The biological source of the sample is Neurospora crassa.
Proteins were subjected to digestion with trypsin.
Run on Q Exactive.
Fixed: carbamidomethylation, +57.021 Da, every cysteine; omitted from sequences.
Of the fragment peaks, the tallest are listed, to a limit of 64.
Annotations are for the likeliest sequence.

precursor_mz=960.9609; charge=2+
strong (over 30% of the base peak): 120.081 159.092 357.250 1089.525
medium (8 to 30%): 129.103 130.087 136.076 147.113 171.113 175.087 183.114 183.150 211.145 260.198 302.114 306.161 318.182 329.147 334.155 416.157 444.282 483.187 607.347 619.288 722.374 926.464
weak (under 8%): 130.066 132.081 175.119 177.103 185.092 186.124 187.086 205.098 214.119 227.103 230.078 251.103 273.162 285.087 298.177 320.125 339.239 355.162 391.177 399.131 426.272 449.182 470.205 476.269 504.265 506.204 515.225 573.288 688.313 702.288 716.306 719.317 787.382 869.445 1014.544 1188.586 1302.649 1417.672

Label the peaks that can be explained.
| m/z | ion |
|---|---|
| 147.11 | y1 |
| 260.20 | y2 |
| 357.25 | y3 |
| 444.28 | y4 |
| 607.35 | y5 |
| 722.37 | y6 |
| 869.45 | y7 |
| 926.46 | y8 |
| 1089.53 | y9 |
| 1188.59 | y10 |
| 1302.65 | y11 |
| 1417.67 | y12 |
| 171.11 | b2 |
| 318.18 | b3 |
| 504.27 | b4 |
| 619.29 | b5 |
| 129.10 | y1-H2O |
| 130.09 | y1-NH3 |
| 339.24 | y3-H2O |
| 426.27 | y4-H2O |
| 716.31 | b6-NH3 |
| 476.27 | a4 |
| 177.10 | int. GF-CO |
| 183.15 | int. PL-CO |
| 185.09 | int. SP |
| 186.12 | int. NV-CO |
| 205.10 | int. GF |
| 211.15 | int. PL |
| 214.12 | int. NV |
| 230.08 | int. DN |
| 251.10 | int. YS |
| 298.18 | int. SPL |
| 302.11 | int. WD |
| 306.16 | int. FW-CO |
| 320.13 | int. GFD |
| 329.15 | int. DNV |
| 334.16 | int. FW |
| 391.18 | int. GFW |
| 416.16 | int. WDN |
| 449.18 | int. FWD |
| 483.19 | int. YGFD |
| 506.20 | int. GFWD |
| 515.23 | int. WDNV |
| 120.08 | imm F |
| 136.08 | imm Y |
| 159.09 | imm W |

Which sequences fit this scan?
1) IGFWDNVYGFDYSPLK (prob. 99%)

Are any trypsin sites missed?
None were missed.

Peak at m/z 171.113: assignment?
The signal at m/z 171.113 corresponds to b2, namely the first 2 residues (IG), charge 1+.

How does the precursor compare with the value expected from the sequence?
Theoretical m/z 960.9620; mass error -1.1 ppm.

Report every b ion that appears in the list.
b2, b3, b4 and b5.